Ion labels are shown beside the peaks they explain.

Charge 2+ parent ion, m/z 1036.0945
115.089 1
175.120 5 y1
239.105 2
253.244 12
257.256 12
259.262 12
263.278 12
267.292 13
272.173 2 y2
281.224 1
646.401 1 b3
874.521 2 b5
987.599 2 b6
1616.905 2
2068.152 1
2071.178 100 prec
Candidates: {"[+304.2071]-ILDIDIPMSVGIIDPR": 0.90}
Calculated monoisotopic mass: 2070.1720 Da; Error: +1.2 ppm; Explained intensity: 62%; Backbone bonds with an ion: 5 of 15; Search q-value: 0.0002; Protein match: Transcription factor CP2 (Tfcp2, A0A8C2LW24); Organism: Cricetulus griseus; Measured neutral mass: 2070.174 Da; Residues whose order the peaks leave open: I1-D3, I4-D5, P7-D14

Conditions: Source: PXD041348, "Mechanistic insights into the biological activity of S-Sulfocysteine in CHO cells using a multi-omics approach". The sample was prepared from Cricetulus griseus. Sample details: run type: fraction series; strain: CHO-K1 GS; material: cells; extract: tryptic peptides, high pH reversed-phase fraction; fraction: fraction 3. The sample was digested using trypsin. Acquisition was done on timsTOF Pro.